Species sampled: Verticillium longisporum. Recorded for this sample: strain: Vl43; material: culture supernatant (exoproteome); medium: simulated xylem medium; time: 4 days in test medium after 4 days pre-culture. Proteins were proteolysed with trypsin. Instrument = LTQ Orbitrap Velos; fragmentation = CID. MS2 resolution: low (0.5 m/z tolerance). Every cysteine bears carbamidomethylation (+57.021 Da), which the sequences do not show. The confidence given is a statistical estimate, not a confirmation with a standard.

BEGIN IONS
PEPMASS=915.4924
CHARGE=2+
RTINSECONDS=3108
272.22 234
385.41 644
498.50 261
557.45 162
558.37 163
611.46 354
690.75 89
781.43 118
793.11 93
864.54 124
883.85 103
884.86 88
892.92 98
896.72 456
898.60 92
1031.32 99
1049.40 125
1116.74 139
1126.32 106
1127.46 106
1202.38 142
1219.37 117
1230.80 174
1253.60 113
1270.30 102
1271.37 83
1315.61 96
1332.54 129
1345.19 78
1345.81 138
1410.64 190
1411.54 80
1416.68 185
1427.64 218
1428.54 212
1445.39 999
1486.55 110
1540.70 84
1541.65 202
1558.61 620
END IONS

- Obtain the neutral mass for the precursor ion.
  1828.970 Da [(m/z − 1.00728) × 2].

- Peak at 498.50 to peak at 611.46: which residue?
  The spacing comes out at 112.96. That corresponds to leucine or isoleucine (L/I), residue mass 113.08.

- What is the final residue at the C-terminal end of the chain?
  Arginine, symbol R.

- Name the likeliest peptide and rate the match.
  1. ISNVADNGYDGLLIIPR 99%

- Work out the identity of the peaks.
  y2 = 272.22; y3 = 385.41; y4 = 498.50; y5 = 611.46; y7 = 781.43; y8 = 896.72; b10 = 1049.40; y10 = 1116.74; b12 = 1219.37; y11 = 1230.80; b13-NH3 = 1315.61; b13 = 1332.54; y12 = 1345.81; y13 = 1416.68; b14-H2O = 1427.64; b14-H2O 13C = 1428.54; b15-H2O = 1540.70; b15 = 1558.61

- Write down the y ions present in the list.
  y2, y3, y4, y5, y7, y8, y10, y11, y12 and y13.

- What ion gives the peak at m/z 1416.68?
  The peak at m/z 1416.68 is the ion y13, which here means the last 13 residues (ADNGYDGLLIIPR), charge 1+.

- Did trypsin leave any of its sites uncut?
  Missed cleavages: none.

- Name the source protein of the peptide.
  Extracellular serine-rich protein (BN1708_003837, A0A0G4LRH9), residues 635 to 651; number of other genes with the same peptide: 5.